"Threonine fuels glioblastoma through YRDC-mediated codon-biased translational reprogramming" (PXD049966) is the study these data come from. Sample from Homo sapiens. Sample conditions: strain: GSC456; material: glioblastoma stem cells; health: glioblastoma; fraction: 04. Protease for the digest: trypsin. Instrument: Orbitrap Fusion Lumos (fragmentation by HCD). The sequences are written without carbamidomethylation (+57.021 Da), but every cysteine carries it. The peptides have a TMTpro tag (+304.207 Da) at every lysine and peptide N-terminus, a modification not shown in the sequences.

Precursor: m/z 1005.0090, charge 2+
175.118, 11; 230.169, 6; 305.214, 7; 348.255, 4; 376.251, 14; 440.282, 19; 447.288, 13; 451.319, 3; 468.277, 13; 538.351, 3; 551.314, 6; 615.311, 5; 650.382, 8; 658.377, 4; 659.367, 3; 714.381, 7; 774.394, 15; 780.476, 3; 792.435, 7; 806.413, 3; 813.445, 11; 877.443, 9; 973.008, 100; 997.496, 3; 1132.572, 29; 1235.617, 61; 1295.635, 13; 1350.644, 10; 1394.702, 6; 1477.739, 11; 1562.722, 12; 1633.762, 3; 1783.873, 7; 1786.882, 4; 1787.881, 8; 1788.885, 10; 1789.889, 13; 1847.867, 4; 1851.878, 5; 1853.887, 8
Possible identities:
#1 AAPDDPSGFAVLASCAR [highly likely]
Molecular formula: C80[13C]7H138N22[15N]2O28S
Monoisotopic mass: 2008.0009 Da
Precursor mass error: +1.3 ppm
Share of listed intensity explained: 32%
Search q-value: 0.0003
Organism: Homo sapiens
Precursor neutral mass: 2008.003 Da
Stretches of unproven order: P3-D4, P6-A16
Peak identities: y1 (175.118), cleaved tag (305.214), a1 (348.255), b1 (376.251), b2 (447.288), b4 (659.367), b5 (774.394), b8-H2O (997.496), y12 (1235.617), y13 (1350.644), y15 (1562.722), y16 (1633.762)